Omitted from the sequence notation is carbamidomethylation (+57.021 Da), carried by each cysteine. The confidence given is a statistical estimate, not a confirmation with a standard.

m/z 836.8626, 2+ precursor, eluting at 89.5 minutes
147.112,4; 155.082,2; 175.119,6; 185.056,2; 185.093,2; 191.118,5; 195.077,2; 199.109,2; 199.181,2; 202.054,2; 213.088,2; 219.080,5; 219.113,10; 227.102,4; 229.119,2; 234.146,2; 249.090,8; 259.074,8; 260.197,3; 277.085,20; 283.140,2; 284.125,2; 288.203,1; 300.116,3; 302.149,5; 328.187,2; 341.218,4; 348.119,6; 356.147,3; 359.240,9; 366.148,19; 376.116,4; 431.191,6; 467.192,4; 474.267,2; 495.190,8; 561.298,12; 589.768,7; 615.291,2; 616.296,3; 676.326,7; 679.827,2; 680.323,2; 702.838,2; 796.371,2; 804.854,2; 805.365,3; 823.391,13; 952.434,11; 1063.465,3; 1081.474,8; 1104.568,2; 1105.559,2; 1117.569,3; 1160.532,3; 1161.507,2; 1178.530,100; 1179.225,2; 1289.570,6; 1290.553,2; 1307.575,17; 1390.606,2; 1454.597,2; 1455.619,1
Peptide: FAM[+15.9949]EPEEFDSDALR 99%
Chemical formula: C72H105N17O27S
Share of listed intensity explained: 81%
Protein match: Protein disulfide-isomerase A4 (Pdia4, A6K0C9)
Protein positions: 484-497
Organism: Rattus norvegicus
Residues whose order the peaks leave open: F1-A2
Assignments: {"175.119": "y1", "191.118": "a2", "199.109": "internal EP-CO", "219.080": "internal AM[+15.9949]", "219.113": "b2", "227.102": "internal EP", "249.090": "internal M[+15.9949]E-CO", "259.074": "internal M[+15.9949]E-H2O", "277.085": "internal M[+15.9949]E", "288.203": "y2", "302.149": "b3-CH4SO", "348.119": "internal AM[+15.9949]E", "356.147": "internal EPE", "359.240": "y3", "366.148": "b3", "431.191": "b4-CH4SO", "467.192": "a4", "474.267": "y4", "495.190": "b4", "561.298": "y5", "589.768": "y10++", "676.326": "y6", "823.391": "y7", "952.434": "y8", "1063.465": "y9-H2O", "1081.474": "y9", "1161.507": "y10-NH3", "1178.530": "y10", "1289.570": "y11-H2O", "1290.553": "y11-NH3", "1307.575": "y11", "1390.606": "y12-CH4SO", "1454.597": "y12"}

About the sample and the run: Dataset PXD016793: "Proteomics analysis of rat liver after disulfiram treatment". Sample from Rattus norvegicus. Experimental condition: strain: Sprague-Dawley; material: liver; treatment: none (standard diet alone); dose: 0 mg/kg body weight; medium: standard diet; time: 12 weeks. Protein cleavage by trypsin. Acquisition: HCD on Q Exactive.